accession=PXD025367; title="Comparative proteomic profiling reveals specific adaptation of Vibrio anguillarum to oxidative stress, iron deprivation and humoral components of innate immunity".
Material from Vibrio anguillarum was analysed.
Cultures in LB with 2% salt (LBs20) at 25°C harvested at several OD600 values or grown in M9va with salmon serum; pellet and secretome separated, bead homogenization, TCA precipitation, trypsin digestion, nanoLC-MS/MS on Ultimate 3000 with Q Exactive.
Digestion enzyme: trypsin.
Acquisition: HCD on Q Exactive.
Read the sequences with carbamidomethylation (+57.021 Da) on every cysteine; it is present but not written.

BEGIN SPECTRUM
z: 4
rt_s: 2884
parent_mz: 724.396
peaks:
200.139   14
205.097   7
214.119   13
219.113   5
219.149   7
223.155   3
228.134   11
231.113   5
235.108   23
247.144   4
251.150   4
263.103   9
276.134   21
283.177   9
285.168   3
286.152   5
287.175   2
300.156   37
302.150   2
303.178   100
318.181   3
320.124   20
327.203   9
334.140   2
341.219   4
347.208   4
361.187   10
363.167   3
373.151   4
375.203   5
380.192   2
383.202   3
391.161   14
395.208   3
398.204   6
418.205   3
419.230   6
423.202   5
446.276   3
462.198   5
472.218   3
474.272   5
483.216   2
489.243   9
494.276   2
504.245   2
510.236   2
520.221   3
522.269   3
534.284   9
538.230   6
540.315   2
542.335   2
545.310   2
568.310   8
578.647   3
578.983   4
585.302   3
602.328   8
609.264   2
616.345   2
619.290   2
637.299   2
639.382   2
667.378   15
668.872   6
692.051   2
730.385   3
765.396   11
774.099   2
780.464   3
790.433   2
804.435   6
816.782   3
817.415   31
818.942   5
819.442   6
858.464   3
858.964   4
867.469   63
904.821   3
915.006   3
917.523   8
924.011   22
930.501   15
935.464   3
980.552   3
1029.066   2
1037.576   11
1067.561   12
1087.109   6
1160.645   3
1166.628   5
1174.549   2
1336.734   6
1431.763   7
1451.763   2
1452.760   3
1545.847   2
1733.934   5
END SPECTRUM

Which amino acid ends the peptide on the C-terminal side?
It is arginine (R).

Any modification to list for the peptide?
No reportable modification.

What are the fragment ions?
200.139: int(NI-28); 205.097: int(FG); 214.119: int(VN); 219.113: int(AF); 219.149: int(FV-28); 223.155: int(HI-28); 228.134: int(NI); 235.108: int(DF-28); 247.144: int(FV); 251.150: int(HI); 263.103: int(DF); 276.134: int(FGA); 283.177: int(PGK); 285.168: y2-18; 286.152: y2-17; 300.156: b3; 303.178: y2; 318.181: int(AFV); 320.124: int(DFG); 327.203: int(VNI); 334.140: int(ADF); 341.219: int(NIL); 361.187: int(FVN); 375.203: int(GAFV); 391.161: int(ADFG); 398.204: int(PGKD); 418.205: y3; 423.202: int(FGAF); 472.218: y4-17; 474.272: int(FVNI); 489.243: y4; 504.245: b5; 534.284: y9^2+; 568.310: int(PGKDGL); 578.647: y16^3+; 578.983: y16^3+ M+1; 585.302: y5-17; 602.328: y5; 616.345: y17^3+; 668.872: y12^2+; 692.051: y19^3+; 730.385: y6; 774.099: y21^3+; 790.433: y14^2+; 816.782: y23^3+; 817.415: y7; 818.942: y15^2+; 819.442: y15^2+ M+1; 858.464: y16-18^2+; 858.964: y16-17^2+; 867.469: y16^2+; 915.006: y17-18^2+; 924.011: y17^2+; 930.501: y8; 935.464: b9; 980.552: y18^2+; 1029.066: y19-17^2+; 1037.576: y19^2+; 1067.561: y9; 1087.109: y20^2+; 1160.645: y21^2+; 1166.628: y10; 1336.734: y12; 1451.763: y13; 1452.760: y13 M+1; 1733.934: y16

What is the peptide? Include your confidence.
LADFGAFVNILPGKDGLVHISQIADQR
Confidence in the match: 0.99

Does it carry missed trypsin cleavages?
The chain stayed uncut after K14, which makes 1.